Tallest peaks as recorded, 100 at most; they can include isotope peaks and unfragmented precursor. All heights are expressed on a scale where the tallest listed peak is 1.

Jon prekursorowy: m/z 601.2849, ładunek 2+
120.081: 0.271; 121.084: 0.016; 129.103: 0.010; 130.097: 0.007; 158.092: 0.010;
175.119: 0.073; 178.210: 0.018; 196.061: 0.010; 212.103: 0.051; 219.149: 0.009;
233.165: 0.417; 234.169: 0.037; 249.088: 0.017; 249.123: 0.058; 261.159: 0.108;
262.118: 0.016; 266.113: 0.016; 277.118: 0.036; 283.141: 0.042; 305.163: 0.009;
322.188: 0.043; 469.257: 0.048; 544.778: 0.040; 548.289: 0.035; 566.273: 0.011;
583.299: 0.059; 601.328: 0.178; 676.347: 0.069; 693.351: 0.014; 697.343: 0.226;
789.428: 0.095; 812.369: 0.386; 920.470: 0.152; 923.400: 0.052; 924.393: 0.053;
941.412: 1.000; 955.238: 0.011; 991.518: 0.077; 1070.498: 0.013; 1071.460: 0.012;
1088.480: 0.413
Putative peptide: LFEDNNFFR
Reliability: near certain
Other candidates: none
Matched intensity: 79%; Bond coverage: 8 of 8; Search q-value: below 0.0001; Protein: Origin recognition complex subunit 3 (LOC113495075, A0A7E5VMS0); Measured neutral mass: 1200.555 Da
Ion assignments: 941.412 y7 | 233.165 a2 | 1088.480 y8 | 812.369 y6 | 120.081 imm. F | 697.343 y5 | 261.159 b2 | 175.119 y1 | 583.299 y4 | 249.123 internal FE-CO | 924.393 y7-NH3 | 923.400 y7-H2O | 469.257 y3 | 322.188 y2 | 234.169 a2 isotope | 277.118 internal FE | 262.118 internal NF | 121.084 imm. F isotope | 1071.460 y8-NH3 | 566.273 y4-NH3 | 158.092 y1-NH3 | 305.163 y2-NH3

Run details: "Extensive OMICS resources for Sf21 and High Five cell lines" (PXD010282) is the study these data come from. Organisms in this study: Spodoptera frugiperda and Trichoplusia ni. Protease used: trypsin. Fragment peaks have been charge-reduced to 1+ wherever their charge could be determined.